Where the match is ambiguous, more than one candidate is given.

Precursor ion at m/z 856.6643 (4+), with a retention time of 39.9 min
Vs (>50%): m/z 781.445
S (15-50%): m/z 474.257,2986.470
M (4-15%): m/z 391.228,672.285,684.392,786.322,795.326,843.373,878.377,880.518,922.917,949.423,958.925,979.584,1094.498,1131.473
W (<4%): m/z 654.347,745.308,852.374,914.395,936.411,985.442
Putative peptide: AEDDSPEKEEQTETLAAAAEAEEVVPPIPETK - 60%
Fragment assignments: y4 (474.257) | y6 (684.392) | y7 (781.445) | y7²⁺ (391.228) | y8 (880.518) | y9 (979.584) | b14²⁺ (795.326) | b17²⁺ (922.917) | b14-H2O²⁺ (786.322) | b16-H2O²⁺ (878.377) | b17-NH3²⁺ (914.395) | b18-H2O²⁺ (949.423) | b19-NH3²⁺ (985.442)

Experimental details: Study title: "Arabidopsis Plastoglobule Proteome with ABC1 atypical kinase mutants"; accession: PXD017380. Biological source: Arabidopsis thaliana. Recorded for this sample: strain: Col-0; time: 2.5 weeks growth; medium: soil, 16 hour photoperiod. Enzyme used for proteolysis: trypsin. Run on Q Exactive.